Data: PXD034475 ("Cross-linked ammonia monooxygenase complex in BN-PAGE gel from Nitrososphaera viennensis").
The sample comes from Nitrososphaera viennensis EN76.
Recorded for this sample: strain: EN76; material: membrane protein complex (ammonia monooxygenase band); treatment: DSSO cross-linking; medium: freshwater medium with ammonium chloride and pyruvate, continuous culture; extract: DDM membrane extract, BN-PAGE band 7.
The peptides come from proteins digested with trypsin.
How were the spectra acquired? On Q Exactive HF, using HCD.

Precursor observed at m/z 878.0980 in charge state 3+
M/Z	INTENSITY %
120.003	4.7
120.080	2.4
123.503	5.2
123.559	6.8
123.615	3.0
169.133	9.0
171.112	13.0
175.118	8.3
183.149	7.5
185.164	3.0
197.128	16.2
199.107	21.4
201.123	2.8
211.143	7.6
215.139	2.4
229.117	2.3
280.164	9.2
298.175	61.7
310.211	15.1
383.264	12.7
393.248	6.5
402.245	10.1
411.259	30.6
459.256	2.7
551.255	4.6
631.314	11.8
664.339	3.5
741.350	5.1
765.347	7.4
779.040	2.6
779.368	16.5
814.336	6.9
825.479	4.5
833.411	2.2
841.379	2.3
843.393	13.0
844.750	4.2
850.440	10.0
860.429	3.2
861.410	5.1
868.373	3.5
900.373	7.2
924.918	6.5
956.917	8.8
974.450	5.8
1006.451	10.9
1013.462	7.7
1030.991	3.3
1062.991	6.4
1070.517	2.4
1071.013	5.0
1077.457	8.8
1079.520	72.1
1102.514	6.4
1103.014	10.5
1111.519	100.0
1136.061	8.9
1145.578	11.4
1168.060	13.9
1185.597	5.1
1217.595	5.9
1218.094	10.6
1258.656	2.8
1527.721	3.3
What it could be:
* TPVLPIVLSAENLADSM(ox)PDNDNIR plus a sodium ion in place of a proton (+21.982 Da), site not determined - strong
From protein: histidine kinase (NVIE_001040, A0A060HFY7); Organism: Nitrososphaera viennensis
Ion assignments: 1111.519 -> y20++; 1079.520 -> y20-CH4SO++; 298.175 -> b3+; 411.259 -> b4+; 199.107 -> b2+; 197.128 -> internal PV; 310.211 -> internal PVL; 1168.060 -> y21++; 843.393 -> y7+; 171.112 -> a2+; 383.264 -> a4+; 631.314 -> y5+; 1006.451 -> y18++; 1218.094 -> y22++ iso1; 1103.014 -> y20-NH3++; 402.245 -> y3+; 280.164 -> b3-H2O+; 169.133 -> internal PV-CO; 1136.061 -> y21-CH4SO++; 956.917 -> y17++; 1077.457 -> y9+; 175.118 -> y1+; 1013.462 -> y9-CH4SO+; 211.143 -> internal LP; 183.149 -> internal LP-CO; 900.373 -> y16++; 924.918 -> y17-CH4SO++; 393.248 -> b4-H2O+; 1102.514 -> y20-H2O++; 1062.991 -> y19++; 1217.595 -> y22++; 974.450 -> y18-CH4SO++; 1185.597 -> y22-CH4SO++; 868.373 -> y16-CH4SO++; 1030.991 -> y19-CH4SO++; 201.123 -> internal LS; 779.040 -> y21+++